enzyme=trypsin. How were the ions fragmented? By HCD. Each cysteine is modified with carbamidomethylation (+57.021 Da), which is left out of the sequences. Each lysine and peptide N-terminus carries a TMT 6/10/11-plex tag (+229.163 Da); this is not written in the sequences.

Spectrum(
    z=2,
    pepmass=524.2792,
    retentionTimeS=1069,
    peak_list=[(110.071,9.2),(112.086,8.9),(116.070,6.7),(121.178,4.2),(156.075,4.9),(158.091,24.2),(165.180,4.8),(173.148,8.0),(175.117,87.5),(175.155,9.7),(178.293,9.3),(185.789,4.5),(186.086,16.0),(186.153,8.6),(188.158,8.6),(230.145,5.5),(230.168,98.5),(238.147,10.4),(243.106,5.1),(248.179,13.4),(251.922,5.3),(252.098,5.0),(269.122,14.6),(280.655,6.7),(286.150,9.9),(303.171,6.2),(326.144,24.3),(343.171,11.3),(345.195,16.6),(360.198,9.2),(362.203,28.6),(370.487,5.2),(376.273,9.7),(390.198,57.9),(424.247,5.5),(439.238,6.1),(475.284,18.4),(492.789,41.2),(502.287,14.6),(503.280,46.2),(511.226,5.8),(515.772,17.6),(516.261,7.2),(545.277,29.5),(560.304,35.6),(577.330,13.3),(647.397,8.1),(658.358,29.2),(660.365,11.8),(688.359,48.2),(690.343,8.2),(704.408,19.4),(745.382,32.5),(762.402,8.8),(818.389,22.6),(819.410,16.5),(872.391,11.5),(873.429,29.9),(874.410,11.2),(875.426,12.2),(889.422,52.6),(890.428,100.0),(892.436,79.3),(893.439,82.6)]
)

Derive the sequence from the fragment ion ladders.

Precursor m/z = 524.2792, charge = 2+, neutral mass = 1046.544 Da.

Take water plus a proton (19.018) as the start and read the y series from the C-terminus:
y1 175.117: +156.099 = R
y2 303.171: +128.054 = Q
y3 360.198: +57.027 = G
y5 545.277: +185.079 = a gap that may be A + N, or G + Q (this step gives no order)
y6 658.358: +113.081 = L/I
From the last y ion to the intact peptide (MH+): 389.19 = C(+57.02) with the terminal +229.16

Starting from a proton (1.007), the b series reads from the N-terminus:
b1 390.198: +389.191 = C(+57.02) with the terminal +229.16
b2 503.280: +113.082 = L/I
b3 560.304: +57.024 = G
b4 688.359: +128.055 = Q
b5 745.382: +57.023 = G
b6 873.429: +128.047 = Q
Subtract the last b ion from the whole peptide (MH+, less water): 156.11 = R

Match: CIGQGQR, calculated mass 1046.549 Da. Note that the steps do not separate L from I.

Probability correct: 0.98
Peak assignments: 230.168: cleaved tag; 175.117: y(1); 390.198: b(1); 688.359: b(4); 503.280: b(2); 560.304: b(3); 745.382: b(5); 873.429: b(6); 545.277: y(5); 658.358: y(6); 362.203: a(1); 158.091: y(1)-NH3; 475.284: a(2); 660.365: a(4); 343.171: y(3)-NH3; 286.150: y(2)-NH3; 360.198: y(3); 112.086: immonium R-NH3; 303.171: y(2); 243.106: GQG internal